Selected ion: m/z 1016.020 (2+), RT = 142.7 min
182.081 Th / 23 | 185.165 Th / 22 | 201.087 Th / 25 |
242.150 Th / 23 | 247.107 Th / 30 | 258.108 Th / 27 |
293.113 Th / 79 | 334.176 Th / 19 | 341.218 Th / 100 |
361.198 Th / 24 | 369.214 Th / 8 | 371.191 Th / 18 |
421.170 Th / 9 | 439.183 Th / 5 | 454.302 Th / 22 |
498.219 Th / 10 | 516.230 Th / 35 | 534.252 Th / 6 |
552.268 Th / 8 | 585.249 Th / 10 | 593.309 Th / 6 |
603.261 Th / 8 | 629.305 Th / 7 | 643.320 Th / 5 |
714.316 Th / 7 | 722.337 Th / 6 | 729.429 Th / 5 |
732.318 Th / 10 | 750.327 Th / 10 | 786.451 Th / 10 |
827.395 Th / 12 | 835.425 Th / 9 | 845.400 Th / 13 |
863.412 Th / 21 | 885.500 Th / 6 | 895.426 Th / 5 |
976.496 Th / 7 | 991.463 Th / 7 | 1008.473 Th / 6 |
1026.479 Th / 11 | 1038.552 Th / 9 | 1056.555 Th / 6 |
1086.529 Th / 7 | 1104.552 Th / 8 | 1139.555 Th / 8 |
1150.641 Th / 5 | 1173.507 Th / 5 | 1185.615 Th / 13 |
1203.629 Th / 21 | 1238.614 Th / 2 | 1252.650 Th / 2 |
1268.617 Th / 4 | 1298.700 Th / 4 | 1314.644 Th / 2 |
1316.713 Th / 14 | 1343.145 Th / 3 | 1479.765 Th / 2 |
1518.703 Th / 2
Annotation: y_1 +Y (182.081); y_4 +GAE (439.183); y_5 +L (552.268); b_3 +LVQ (341.218); b_4 +L (454.302); b_10 (1056.555); b_11 +F (1203.629); b_12 +L (1316.713); b_13 +Y (1479.765); y_2-H2O (293.113); y_4-H2O (421.170); y_5-H2O (534.252); b_10-H2O (1038.552); b_11-H2O (1185.615); b_12-H2O (1298.700); a_2 (185.165); int AE (201.087); int QL (242.150); int GAE (258.108); int YLG (334.176); int LGAE (371.191); int PTTTD (516.230); int PTTTDS (603.261)
Match: LVQLPTTTDSFLYLGAEY
Match confidence: very likely
Chemical formula: C95H143N19O30; Peptide ends: one end was not made by the enzyme

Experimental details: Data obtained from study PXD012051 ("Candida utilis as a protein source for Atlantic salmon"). Taxon: Salmo salar. The sample: material: blood plasma. For digestion, trypsin was used. Spectra from Q Exactive.